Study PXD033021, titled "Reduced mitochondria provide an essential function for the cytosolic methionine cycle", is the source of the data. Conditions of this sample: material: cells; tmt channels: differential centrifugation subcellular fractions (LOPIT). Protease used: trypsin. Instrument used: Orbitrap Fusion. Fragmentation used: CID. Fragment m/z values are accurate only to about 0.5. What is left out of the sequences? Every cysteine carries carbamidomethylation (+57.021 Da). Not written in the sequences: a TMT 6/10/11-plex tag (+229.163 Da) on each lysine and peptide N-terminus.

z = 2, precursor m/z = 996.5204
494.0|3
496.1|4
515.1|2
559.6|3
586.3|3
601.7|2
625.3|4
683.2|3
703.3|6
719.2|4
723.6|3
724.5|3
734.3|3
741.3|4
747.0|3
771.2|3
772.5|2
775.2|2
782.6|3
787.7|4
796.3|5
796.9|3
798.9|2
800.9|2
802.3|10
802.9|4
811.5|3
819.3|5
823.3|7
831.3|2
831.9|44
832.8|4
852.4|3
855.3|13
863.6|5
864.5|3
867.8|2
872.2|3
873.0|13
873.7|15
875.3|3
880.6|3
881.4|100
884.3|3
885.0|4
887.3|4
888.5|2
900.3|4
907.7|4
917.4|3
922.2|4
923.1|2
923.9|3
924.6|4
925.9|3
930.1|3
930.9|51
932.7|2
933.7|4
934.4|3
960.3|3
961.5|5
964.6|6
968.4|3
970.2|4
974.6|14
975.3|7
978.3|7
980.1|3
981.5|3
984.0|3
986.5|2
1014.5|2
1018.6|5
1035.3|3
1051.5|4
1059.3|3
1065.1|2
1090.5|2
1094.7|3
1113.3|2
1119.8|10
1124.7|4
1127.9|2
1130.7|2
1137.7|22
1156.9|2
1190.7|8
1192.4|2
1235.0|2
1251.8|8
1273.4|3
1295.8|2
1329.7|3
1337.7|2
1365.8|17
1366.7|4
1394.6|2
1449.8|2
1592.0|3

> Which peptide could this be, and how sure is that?
EALCVATYNNPEAVVL [0.99]

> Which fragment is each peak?
y9: 1018.6
y10: 1119.8
y11: 1190.7
y13: 1449.8
b4: 703.3
b5: 802.3
b6: 873.7
b7: 974.6
b8: 1137.7
b9: 1251.8
b10: 1365.8
b12: 1592.0
y7-NH3: 724.5
y8 or b6-H2O: 855.3
b10 iso1: 1366.7

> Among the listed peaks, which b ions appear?
b4, b5, b6, b7, b8, b9, b10 and b12.

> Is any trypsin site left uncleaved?
No.

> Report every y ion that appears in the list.
y9, y10, y11 and y13.

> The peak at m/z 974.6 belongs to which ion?
mz=974.6; ion=b7; description=the first 7 residues (EALCVAT), charge 1+